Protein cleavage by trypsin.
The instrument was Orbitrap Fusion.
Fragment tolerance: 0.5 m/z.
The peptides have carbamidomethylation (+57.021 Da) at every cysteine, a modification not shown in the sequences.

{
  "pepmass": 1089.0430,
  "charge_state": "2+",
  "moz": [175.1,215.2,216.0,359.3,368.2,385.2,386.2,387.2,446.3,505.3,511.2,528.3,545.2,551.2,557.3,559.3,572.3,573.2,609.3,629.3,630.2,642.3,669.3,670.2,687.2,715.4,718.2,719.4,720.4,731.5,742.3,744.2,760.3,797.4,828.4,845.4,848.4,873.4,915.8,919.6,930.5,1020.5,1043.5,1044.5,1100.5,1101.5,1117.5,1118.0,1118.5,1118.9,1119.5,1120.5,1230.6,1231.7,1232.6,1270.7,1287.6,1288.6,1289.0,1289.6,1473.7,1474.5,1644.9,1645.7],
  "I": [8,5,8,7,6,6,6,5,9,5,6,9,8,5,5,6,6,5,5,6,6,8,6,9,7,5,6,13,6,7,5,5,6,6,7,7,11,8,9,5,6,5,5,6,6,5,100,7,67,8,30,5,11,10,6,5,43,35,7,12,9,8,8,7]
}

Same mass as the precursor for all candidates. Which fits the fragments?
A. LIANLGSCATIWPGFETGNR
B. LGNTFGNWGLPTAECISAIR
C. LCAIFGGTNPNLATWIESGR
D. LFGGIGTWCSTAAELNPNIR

Option B: LGNTFGNWGLPTAECISAIR.

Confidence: high, 99%
Assigned peaks:
  175.1 y1
  359.3 y3
  368.2 b4-H2O
  386.2 b4
  446.3 y4
  505.3 a5
  559.3 y5
  572.3 b6-H2O
  687.2 b7-NH3
  719.4 y6
  720.4 y6 M+1
  848.4 y7
  873.4 b8-NH3
  930.5 b9-NH3
  1020.5 y9
  1043.5 b10-NH3
  1100.5 y10-NH3
  1117.5 y10
  1230.6 y11
  1231.7 y11 M+1
  1270.7 y12-NH3
  1287.6 y12
  1288.6 y12 M+1
  1473.7 y13
  1474.5 y13 M+1
  1644.9 y15
  1645.7 y15 M+1